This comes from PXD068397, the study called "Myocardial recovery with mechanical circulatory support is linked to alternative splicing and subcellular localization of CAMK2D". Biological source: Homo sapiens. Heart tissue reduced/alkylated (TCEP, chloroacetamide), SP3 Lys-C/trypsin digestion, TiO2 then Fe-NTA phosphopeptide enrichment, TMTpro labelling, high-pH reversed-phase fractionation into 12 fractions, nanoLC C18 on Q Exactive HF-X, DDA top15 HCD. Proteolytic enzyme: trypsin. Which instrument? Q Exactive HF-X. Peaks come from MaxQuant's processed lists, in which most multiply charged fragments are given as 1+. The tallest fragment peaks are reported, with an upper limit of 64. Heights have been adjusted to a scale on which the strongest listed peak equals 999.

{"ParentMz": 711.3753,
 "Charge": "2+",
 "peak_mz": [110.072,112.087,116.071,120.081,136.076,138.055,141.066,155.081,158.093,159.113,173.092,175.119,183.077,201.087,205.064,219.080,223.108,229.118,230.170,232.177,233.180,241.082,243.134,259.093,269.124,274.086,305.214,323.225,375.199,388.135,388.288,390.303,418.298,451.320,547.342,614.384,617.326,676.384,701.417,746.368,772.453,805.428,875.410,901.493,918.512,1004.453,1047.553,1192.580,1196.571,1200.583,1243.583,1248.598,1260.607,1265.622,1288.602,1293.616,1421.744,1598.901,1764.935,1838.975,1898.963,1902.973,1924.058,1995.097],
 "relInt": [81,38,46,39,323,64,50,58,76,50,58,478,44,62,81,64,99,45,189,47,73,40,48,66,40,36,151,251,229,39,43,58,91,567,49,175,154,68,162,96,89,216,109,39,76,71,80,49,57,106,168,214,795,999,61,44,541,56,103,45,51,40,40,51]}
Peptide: [+304.2071]-LEEEIEAER (50%); alternatively [+304.2071]-LEEELEAER (50%)
What each peak is under the best match: [(175.119, "y1"), (375.199, "y3"), (617.326, "y5"), (746.368, "y6"), (875.410, "y7"), (1004.453, "y8"), (418.298, "b1"), (547.342, "b2"), (676.384, "b3"), (805.428, "b4"), (918.512, "b5"), (1047.553, "b6"), (158.093, "y1-NH3"), (390.303, "a1"), (1421.744, "precursor"), (388.135, "internal-EEE"), (112.087, "immonium R-NH3"), (305.214, "whole tag")]